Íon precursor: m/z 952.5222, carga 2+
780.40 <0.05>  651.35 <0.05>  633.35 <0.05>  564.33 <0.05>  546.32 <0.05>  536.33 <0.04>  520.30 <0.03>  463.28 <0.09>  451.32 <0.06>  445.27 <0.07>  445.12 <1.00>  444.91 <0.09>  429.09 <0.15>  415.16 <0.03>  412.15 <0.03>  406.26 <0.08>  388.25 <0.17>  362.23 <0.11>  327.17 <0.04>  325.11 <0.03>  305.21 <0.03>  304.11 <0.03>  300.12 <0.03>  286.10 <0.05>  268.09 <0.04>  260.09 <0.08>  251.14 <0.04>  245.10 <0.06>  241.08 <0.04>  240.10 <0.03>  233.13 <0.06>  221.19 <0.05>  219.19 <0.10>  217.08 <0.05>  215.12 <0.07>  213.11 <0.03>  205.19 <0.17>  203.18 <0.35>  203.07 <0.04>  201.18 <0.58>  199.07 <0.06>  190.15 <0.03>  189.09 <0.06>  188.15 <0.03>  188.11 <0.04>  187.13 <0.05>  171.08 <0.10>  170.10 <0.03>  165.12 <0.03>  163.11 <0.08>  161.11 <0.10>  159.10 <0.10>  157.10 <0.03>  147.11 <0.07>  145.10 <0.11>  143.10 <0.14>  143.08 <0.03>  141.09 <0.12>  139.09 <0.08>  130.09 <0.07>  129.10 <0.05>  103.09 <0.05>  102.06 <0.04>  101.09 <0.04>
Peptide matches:
* [iTRAQ8plex]-TGTSESTSDGLLK[iTRAQ8plex] 90%
Modifications: an iTRAQ 8-plex tag on the N-terminus and an iTRAQ 8-plex tag on K13
Chemical formula: C66[13C]14H138N20[15N]2O30
Calculated mass: 1903.0360 Da
Precursor mass error: -3.2 ppm
Intensity explained: 10%
Bonds covered: 6 of 12
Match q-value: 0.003
Explained peaks:
imm(E): 102.06
tag ion: 305.21
b1: 406.26
y1: 451.32
b2: 463.28
a3: 536.33
b3-H2O: 546.32
b3: 564.33
b4-H2O: 633.35
b4: 651.35
b5: 780.40

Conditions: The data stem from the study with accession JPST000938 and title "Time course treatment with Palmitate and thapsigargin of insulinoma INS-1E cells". Sampled organism(s): Rattus rattus. Conditions of this sample: material: INS-1E insulinoma cells; strain: INS-1E. Protease for the digest: trypsin. MS instrument: LTQ Orbitrap Velos | fragmentation: HCD.